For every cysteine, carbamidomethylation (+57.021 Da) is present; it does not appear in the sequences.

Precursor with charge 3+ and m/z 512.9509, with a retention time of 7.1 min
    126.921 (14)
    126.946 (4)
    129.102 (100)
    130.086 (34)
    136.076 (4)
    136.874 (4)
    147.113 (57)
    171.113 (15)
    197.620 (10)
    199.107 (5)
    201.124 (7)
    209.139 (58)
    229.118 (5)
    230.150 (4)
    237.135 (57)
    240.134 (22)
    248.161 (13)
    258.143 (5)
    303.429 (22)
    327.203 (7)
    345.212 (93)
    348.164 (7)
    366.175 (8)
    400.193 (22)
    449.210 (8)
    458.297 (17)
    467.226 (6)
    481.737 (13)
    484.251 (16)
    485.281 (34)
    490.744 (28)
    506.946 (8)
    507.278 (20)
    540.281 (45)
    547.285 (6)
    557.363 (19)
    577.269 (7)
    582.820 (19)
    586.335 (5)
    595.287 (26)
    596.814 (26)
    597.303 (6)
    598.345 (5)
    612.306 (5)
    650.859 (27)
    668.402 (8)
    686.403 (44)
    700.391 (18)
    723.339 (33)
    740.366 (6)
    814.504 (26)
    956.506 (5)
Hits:
  HVETQQKEVLPTK 0.99
Calculated monoisotopic mass: 1535.8308 Da
Precursor error: +0.1 ppm
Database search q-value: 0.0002
Protein's organism: Stylophora pistillata
Measured neutral mass: 1535.831 Da
Residues whose order the peaks leave open: none
Annotation: 129.10 is y1-H2O | 345.21 is y3 | 209.14 is a2 | 147.11 is y1 | 237.14 is b2 | 540.28 is b9^2+ | 686.40 is y6 | 130.09 is y1-NH3 | 723.34 is b6 | 490.74 is b8^2+ | 650.86 is y11^2+ | 814.50 is y7 | 596.81 is b10^2+ | 595.29 is b5 | 240.13 is internal KE-H2O | 507.28 is precursor-NH3^3+ | 557.36 is y5 | 700.39 is y12^2+ | 458.30 is y4 | 171.11 is internal PT-CO | 248.16 is y2 | 481.74 is b8-H2O^2+ | 668.40 is y6-H2O | 366.18 is b3 | 506.95 is precursor-H2O^3+ | 449.21 is b4-H2O | 327.20 is y3-H2O | 201.12 is internal VE-CO | 577.27 is b5-H2O | 348.16 is b3-H2O | 467.23 is b4 | 229.12 is internal VE | 586.34 is y10^2+ | 199.11 is internal PT | 258.14 is internal KE | 230.15 is y2-H2O

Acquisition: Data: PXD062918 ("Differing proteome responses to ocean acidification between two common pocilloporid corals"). The sample was obtained from Stylophora pistillata. The sample: material: whole body tissue; treatment: seawater pCO2 ~940 ppm; time: 62 days; medium: seawater at 28 C; method: Q Exactive HF, label-free. Proteins were subjected to digestion with trypsin. Precursor fragmentation: HCD.